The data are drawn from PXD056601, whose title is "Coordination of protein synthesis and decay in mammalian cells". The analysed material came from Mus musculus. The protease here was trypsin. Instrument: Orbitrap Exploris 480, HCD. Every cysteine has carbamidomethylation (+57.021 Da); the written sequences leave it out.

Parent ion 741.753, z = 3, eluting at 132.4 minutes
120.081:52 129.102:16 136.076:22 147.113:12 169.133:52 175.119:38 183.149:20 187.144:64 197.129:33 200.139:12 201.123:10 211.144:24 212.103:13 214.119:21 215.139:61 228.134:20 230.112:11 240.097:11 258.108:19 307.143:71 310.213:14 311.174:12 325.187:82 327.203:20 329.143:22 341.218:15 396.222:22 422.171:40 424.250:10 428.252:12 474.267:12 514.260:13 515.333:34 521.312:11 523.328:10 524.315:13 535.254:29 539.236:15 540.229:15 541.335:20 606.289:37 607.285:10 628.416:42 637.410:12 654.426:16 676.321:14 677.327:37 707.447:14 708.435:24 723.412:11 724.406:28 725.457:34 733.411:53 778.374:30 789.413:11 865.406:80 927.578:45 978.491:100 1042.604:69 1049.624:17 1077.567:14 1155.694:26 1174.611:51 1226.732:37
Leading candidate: TLVNLLAPLNPVLSTAALDCK
Chance of being right: 99%
Close rivals: -
Modifications: only the fixed ones
Monoisotopic mass: 2222.2344 Da
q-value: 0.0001
Protein: Large ribosomal subunit protein mL65 (Mrps30, Q9D0G0)
Location: 177-197
Neutral mass: 2222.237 Da
Order not fixed by the main ion series: T1-L2, V3-N4, L6-A7, P8-N10
Assigned peaks:
* 129.102 = y1-H2O
* 147.113 = y1
* 183.149 = internal PL-CO
* 187.144 = a2
* 197.129 = b2-H2O
* 200.139 = internal NL-CO
* 201.123 = internal LS
* 211.144 = internal PL
* 212.103 = internal NP
* 214.119 = internal VN
* 215.139 = b2
* 228.134 = internal NL
* 307.143 = y2
* 310.213 = internal PVL
* 325.187 = internal PLN
* 327.203 = internal LVN
* 341.218 = internal NLL
* 396.222 = internal APLN
* 422.171 = y3
* 428.252 = b4
* 523.328 = b5-H2O
* 535.254 = y4
* 541.335 = b5
* 606.289 = y5
* 677.327 = y6
* 707.447 = b7-H2O
* 708.435 = b7-NH3
* 725.457 = b7
* 778.374 = y7
* 865.406 = y8
* 978.491 = y9
* 1049.624 = b10
* 1077.567 = y10
* 1174.611 = y11
Further peaks fit a co-eluting peptide: QEAIDWLLGLAVR (2+, m/z 742.42): y1 175.119, b2 258.108, b3 329.143, y5 515.333, y6 628.416, y8 927.578, y9 1042.604, y10 1155.694, y11 1226.732